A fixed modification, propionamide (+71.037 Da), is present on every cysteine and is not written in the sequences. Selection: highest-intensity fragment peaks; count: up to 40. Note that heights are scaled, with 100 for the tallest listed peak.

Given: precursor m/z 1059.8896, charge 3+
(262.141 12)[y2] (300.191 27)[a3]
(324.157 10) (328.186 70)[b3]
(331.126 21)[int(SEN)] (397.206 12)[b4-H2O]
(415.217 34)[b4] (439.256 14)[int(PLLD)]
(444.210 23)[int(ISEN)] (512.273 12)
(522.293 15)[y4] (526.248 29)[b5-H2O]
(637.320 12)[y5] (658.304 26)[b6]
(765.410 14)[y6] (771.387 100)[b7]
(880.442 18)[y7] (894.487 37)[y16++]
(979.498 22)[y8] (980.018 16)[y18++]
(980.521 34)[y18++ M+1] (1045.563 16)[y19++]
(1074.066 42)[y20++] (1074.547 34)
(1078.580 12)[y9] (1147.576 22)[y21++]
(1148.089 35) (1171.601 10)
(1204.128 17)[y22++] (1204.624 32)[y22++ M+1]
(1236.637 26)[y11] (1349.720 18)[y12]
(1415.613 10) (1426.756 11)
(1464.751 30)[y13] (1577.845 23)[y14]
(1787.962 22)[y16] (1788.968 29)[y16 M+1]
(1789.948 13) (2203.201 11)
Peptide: [+42.0106]-TAISENILFGMGNPLLDISAVVDKDFLDK
Estimated confidence: 99%
Elemental formula: C143H229N33O46S | Theoretical neutral mass: 3176.6315 Da | Cleavages seen: 20 of 28 | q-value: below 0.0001 | From protein: Adenosine kinase (ADK, A0AAA9TAD8) | Position in protein: 2-30 | Species: Bos taurus | Precursor neutral mass: 3176.647 Da

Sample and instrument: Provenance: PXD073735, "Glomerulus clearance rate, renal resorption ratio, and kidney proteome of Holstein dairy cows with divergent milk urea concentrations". Sample: Bos taurus. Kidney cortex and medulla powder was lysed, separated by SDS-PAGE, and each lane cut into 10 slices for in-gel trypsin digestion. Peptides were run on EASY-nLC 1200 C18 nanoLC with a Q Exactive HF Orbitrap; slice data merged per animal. Cleaved with trypsin. Recorded on Q Exactive HF.